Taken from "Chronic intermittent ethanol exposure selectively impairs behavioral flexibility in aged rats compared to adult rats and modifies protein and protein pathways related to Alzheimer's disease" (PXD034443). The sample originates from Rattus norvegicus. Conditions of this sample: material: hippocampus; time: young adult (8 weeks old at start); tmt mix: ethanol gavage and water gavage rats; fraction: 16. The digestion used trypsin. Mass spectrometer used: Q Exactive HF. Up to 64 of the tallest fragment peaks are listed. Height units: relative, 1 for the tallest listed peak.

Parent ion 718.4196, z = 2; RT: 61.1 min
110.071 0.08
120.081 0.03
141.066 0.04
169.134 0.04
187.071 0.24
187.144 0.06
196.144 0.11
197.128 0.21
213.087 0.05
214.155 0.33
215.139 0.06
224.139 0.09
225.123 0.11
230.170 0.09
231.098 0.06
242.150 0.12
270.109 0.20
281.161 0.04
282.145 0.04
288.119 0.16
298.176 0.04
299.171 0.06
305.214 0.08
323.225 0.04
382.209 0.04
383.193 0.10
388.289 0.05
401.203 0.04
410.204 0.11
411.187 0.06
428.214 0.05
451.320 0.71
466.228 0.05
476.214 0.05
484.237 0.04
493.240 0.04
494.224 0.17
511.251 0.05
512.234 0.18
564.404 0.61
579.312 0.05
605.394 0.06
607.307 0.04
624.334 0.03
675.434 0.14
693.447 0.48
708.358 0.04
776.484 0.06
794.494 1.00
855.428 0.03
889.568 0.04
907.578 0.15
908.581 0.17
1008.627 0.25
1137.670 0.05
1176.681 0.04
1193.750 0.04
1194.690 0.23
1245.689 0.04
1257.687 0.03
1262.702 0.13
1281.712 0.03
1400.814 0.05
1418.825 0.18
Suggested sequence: QLGETLTELK[+304.2071] (prob. 99%)
Modifications: a TMTpro tag on K10; Formula: C57[13C]7H111N13[15N]2O21; Error: -0.6 ppm; Intensity explained: 78%; Bonds covered: 8 of 9; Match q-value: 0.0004; Organism: Rattus norvegicus
Peak annotations:
794.494: y(4)
451.320: y(1)
564.404: y(2)
693.447: y(3)
214.155: a(2)
1008.627: y(6)
187.071: internal GE
1194.690: y(8)
197.128: internal TL-H2O
270.109: internal GET-H2O
512.234: b(5)-NH3
908.581: y(5) M+1
288.119: internal GET
907.578: y(5)
675.434: y(3)-H2O
242.150: b(2)
225.123: b(2)-NH3
410.204: b(4)-H2O
224.139: b(2)-H2O
305.214: cleaved tag
411.187: b(4)-NH3
215.139: internal TL
299.171: b(3)
776.484: y(4)-H2O
231.098: internal ET
187.144: internal TL-CO
213.087: internal ET-H2O
511.251: b(5)-H2O
1137.670: y(7)
428.214: b(4)
401.203: internal LGET
282.145: b(3)-NH3
281.161: b(3)-H2O
1176.681: y(8)-H2O
889.568: y(5)-H2O
624.334: b(6)-H2O